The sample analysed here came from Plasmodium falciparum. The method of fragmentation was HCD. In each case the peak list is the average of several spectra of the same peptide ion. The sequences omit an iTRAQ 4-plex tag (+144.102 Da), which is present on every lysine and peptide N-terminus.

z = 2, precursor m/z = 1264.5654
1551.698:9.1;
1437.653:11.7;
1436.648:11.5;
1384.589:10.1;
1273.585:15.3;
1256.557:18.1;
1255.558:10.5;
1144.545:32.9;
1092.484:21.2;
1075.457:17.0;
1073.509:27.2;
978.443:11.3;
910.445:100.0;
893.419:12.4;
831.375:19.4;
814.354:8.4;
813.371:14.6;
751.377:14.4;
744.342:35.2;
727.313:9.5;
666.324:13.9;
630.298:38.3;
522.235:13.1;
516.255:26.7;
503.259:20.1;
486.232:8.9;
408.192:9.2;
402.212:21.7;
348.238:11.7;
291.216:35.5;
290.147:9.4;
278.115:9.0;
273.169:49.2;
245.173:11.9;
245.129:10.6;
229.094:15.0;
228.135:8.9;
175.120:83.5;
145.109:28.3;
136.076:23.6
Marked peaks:
175.120	y1 +R
290.147	y2 +D
503.259	y4 +NV
666.324	y5 +Y
910.445	y7 +PF
1073.509	y8 +Y
1144.545	y9 +A
1273.585	y10 +E
1436.648	y11 +Y
273.169	b1 +Q
402.212	b2 +E
516.255	b3 +N
630.298	b4 +N
744.342	b5 +N
831.375	b6 +S
978.443	b7 +F
1092.484	b8 +N
1255.558	b9 +Y
1384.589	b10 +E
486.232	y4-NH3
893.419	y7-NH3
1256.557	y10-NH3
727.313	b5-NH3
814.354	b6-NH3
1075.457	b8-NH3
245.173	a1
229.094	internal NN
245.129	internal PF
278.115	internal NY
408.192	internal YPF
522.235	internal PFYN
136.076	Y immonium
145.109	cleaved tag
1437.653	y11 isotope
Best hit: QENNNSFNYEAYPFYNVDR
Certainty: almost certain, 99%
Modified residues: only the fixed ones
Calculated mass: 2527.1162 Da
Backbone bonds with an ion: 16 of 18
Residues the ladder does not order: P13-F14, N16-V17